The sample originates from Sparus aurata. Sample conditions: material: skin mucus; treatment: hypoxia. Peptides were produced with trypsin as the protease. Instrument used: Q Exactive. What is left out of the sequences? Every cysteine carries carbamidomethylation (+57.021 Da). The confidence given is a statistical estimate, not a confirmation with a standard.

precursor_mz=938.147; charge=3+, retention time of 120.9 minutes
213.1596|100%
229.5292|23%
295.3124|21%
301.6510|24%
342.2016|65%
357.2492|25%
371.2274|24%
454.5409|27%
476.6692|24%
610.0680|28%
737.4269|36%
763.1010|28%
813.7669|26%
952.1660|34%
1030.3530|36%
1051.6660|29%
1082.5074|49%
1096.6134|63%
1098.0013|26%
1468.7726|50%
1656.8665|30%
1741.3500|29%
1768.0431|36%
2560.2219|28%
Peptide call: VLEVGGYSNPAAWGVESPYVGSVHPLK
Chance of being right: 0.60
Could also be: nothing close
Precursor neutral mass: 2811.419 Da
Marked peaks: 213.1596 = b2; 342.2016 = b3; 357.2492 = y3; 737.4269 = y7; 1096.6134 = y10; 1468.7726 = y14